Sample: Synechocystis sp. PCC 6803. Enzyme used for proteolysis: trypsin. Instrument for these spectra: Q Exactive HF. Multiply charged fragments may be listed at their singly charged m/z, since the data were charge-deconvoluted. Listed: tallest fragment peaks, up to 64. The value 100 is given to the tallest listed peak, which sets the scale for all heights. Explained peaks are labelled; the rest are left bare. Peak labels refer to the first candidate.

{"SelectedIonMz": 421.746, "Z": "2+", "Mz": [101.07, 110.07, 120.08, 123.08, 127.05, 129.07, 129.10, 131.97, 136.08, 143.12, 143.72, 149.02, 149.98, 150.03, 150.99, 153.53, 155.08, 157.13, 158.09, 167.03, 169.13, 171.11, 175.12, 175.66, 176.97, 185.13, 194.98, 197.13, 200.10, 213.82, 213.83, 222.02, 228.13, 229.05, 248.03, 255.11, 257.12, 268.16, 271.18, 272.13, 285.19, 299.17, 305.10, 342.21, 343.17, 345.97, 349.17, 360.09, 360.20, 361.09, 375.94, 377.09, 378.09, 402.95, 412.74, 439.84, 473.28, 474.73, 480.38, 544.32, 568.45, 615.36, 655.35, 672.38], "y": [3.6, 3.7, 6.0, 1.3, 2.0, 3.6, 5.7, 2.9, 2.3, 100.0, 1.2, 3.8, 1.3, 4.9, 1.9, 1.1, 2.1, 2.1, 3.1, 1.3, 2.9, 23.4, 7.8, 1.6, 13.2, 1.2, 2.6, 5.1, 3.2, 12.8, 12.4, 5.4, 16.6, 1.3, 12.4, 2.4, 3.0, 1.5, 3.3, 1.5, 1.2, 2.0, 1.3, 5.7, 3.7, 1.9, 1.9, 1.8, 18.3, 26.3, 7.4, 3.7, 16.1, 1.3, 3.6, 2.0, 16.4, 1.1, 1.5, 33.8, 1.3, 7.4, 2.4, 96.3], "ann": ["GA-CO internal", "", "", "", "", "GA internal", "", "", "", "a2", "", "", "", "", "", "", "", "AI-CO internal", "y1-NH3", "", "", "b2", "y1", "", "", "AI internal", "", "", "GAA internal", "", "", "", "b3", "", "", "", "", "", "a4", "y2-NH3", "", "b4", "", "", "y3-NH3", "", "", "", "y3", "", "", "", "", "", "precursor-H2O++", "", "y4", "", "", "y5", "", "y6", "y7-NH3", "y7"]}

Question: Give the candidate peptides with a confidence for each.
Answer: GIGAAIANR
Estimated confidence: very strong

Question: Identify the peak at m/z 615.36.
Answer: m/z 615.36 is labelled y6, which refers to the last 6 residues (AAIANR), charge 1+.

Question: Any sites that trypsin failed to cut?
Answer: There are none.